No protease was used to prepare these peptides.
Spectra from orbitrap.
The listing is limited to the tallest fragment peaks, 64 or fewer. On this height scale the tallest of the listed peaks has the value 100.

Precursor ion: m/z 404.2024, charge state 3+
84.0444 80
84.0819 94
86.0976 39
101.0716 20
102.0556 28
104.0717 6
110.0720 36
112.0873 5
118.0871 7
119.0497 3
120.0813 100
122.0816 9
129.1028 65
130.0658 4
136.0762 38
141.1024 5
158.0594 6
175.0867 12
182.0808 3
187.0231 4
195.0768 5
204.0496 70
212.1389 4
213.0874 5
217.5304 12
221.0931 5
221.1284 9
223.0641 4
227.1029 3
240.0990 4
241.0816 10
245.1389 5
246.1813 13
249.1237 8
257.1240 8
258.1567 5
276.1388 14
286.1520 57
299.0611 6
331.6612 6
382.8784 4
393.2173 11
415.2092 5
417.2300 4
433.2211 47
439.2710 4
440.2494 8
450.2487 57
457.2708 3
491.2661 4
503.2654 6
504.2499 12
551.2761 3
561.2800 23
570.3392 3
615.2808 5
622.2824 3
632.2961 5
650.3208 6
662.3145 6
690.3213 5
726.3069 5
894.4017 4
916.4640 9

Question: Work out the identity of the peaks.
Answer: imm(E-H2O) at 84.0444, imm(K-NH3) at 84.0819, imm(Q) at 101.0716, imm(E) at 102.0556, imm(R-NH3) at 112.0873, y1 at 118.0871, imm(F) at 120.0813, y2 at 246.1813, a2 at 258.1567, b2 at 286.1520, y3 at 393.2173, b3-H2O at 415.2092, b3 at 433.2211, y4-H2O at 503.2654, y4-NH3 at 504.2499, b4 at 561.2800, y5 at 650.3208, b5 at 690.3213

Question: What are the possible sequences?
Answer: REFQEQM(+15.99)KV (0.99)

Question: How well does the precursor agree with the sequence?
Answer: The mass error is +3.4 ppm, as the calculated m/z is 404.2010.

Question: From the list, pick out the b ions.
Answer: b2, b3, b4 and b5.

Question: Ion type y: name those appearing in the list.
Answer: y1, y2, y3 and y5.